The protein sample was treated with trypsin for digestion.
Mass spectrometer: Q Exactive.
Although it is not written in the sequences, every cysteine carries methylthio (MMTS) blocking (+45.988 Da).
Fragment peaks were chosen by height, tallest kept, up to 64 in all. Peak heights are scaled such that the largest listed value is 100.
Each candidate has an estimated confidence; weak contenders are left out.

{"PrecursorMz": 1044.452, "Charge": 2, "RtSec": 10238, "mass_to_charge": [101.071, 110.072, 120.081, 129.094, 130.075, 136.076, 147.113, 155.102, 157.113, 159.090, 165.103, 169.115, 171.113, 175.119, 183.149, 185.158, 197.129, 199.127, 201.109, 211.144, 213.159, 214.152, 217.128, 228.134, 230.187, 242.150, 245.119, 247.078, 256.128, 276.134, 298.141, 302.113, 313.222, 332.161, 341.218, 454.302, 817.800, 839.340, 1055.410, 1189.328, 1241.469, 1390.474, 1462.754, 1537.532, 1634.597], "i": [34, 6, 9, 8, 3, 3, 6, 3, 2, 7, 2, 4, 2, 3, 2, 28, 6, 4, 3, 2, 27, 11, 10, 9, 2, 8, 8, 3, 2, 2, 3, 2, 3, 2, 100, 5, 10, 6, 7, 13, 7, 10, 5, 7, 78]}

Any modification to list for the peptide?
No modification to report.

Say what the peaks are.
101.071 -> imm. Q; 120.081 -> imm. F; 147.113 -> y1; 159.090 -> imm. W; 183.149 -> int. IP-CO; 211.144 -> int. IP; 213.159 -> b2; 228.134 -> int. VQ; 242.150 -> int. QI; 302.113 -> int. DW; 313.222 -> a3; 341.218 -> b3; 454.302 -> b4; 817.800 -> y13 2+; 839.340 -> y6; 1055.410 -> y8; 1241.469 -> y10; 1390.474 -> y11; 1537.532 -> y12; 1634.597 -> y13

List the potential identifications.
IVQIPFCGESECEDWIK
Assignment confidence: 0.99

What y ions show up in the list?
y1, y6, y8, y10, y11, y12 and y13.